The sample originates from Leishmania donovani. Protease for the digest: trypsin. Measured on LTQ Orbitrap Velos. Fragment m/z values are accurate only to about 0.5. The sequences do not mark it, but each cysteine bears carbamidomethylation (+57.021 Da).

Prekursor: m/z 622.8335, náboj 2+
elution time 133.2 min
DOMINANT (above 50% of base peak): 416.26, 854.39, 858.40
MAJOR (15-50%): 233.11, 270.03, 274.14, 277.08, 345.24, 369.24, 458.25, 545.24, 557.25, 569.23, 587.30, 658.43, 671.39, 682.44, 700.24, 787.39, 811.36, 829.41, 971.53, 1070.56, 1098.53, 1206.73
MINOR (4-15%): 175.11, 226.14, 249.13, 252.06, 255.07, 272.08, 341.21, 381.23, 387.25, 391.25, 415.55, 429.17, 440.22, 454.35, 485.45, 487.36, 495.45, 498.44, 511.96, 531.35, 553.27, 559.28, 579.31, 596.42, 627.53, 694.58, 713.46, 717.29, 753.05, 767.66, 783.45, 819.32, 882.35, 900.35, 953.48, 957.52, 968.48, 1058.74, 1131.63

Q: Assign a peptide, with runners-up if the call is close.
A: {"DATVAELEAAVR": "99%"}

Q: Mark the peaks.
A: y1+ (175.11) | b3-H2O+ (270.03) | y2+ (274.14) | y3+ (345.24) | b4-H2O+ (369.24) | b4+ (387.25) | y4+ (416.26) | b5-H2O+ (440.22) | b5+ (458.25) | y5+ (545.24) | a6+ (559.28) | b6-H2O+ (569.23) | b6+ (587.30) | y6+ (658.43) | b7-H2O+ (682.44) | b7+ (700.24) | y7+ (787.39) | b8-H2O+ (811.36) | b8+ (829.41) | y8+ (858.40) | b9-H2O+ (882.35) | b9+ (900.35) | b10-H2O+ (953.48) | y9+ (957.52) | b10+ (971.53) | y10+ (1058.74) | b11+ (1070.56)

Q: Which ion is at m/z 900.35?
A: The peak at m/z 900.35 is b9+: the first 9 residues (DATVAELEA), charge 1+.

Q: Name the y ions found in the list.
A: y1, y2, y3, y4, y5, y6, y7, y8, y9 and y10.

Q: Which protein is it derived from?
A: Autophagy-related protein (CGC21_19145, A0A3S5H761), residues 50 to 61 (shared; other genes: 8).